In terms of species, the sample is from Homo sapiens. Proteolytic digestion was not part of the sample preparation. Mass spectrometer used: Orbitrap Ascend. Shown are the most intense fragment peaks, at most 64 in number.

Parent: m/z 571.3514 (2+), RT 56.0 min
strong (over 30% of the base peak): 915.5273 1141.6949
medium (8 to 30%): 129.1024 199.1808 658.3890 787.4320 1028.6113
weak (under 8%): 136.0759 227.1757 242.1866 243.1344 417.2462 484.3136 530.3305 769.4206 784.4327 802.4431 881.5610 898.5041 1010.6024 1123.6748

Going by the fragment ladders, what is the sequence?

The precursor is at m/z 571.3514, its charge is 2+, and its neutral mass is 1140.688 Da.

The y ladder begins at 19.018 (water plus a proton) and is read from the C-terminus:
y? 417.2462: +398.2284 = an open gap
y? 530.3305: +113.0843 = L/I
y? 658.3890: +128.0585 = Q
y? 787.4320: +129.0430 = E
y? 915.5273: +128.0953 = K
y? 1028.6113: +113.0840 = L/I
From the final y ion to the whole peptide (MH+): 113.08 = L/I

b series, N-terminal residue first, counted from a proton (1.007):
b2 227.1757: +226.1684 = a gap consistent with L/I + L/I
b4 484.3136: +257.1379 = maybe E + K, or R + T; order not shown
b? 881.5610: +397.2474 = an open gap
b? 1010.6024: +129.0414 = E
Last b -> MH+ - H2O (whole peptide): 113.08 = L/I

Given the precursor mass, the b ion at 881.5610 and the y ion at 417.2462 break bonds that are 156.10 apart: R

The spectrum is assigned to ILKEQIREL, calculated mass 1140.687 Da. The steps do not tell L from I, so the letters chosen there are not shown by the ladders.

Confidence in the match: 0.99
Fragment ions: 199.18 a2+; 227.18 b2+; 242.19 internal LK; 243.13 y2-H2O+; 417.25 y3+; 484.31 b4+; 530.33 y4+; 658.39 y5+; 769.42 y6-H2O+; 787.43 y6+; 881.56 b7+; 898.50 y7-NH3+; 915.53 y7+; 1010.60 b8+; 1028.61 y8+; 1141.69 p+